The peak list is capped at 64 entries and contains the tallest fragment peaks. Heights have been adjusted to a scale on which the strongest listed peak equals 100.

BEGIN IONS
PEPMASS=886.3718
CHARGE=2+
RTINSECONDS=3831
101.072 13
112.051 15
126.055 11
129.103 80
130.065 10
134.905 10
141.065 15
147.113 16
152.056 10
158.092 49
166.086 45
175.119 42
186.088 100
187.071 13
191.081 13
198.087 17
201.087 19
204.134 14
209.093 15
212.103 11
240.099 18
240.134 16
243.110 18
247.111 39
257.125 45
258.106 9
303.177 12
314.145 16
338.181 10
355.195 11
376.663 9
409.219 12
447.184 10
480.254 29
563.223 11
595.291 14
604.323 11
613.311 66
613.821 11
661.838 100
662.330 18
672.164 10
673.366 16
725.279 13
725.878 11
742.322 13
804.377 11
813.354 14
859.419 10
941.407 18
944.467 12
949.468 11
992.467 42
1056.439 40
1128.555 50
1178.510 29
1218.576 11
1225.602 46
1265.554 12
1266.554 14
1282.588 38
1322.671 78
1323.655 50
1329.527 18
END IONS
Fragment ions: 175.119 -> y1 +R, 338.181 -> y2 +Y, 409.219 -> y3 +A, 480.254 -> y4 +A, 595.291 -> y5 +D, 742.322 -> y6 +M(ox), 813.354 -> y7 +A, 941.407 -> y8 +Q, 1056.439 -> y9 +D, 1329.527 -> y11 +SW, 186.088 -> b2 +NA, 257.125 -> b3 +A, 314.145 -> b4 +G, 725.279 -> y6-NH3, 1265.554 -> y11-CH4SO, 240.099 -> b3-NH3, 158.092 -> a2, 258.106 -> internal AGE, 101.072 -> imm. Q, 1266.554 -> y11-CH4SO M+1
Call: NAAGESWDQAM(ox)DAAYR (confidence 0.99)
Formula: C73H106N22O28S | Precursor error: +1.3 ppm | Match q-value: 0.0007 | Neutral mass: 1770.729 Da | Residues whose order the peaks leave open: N1-A2, S6-W7

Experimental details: Species: Chlorella vulgaris. Recorded for this sample: material: whole cells; treatment: spark discharge; extract: pellet; time: directly processed. The proteins had been digested by trypsin. Acquisition: HCD on Q Exactive.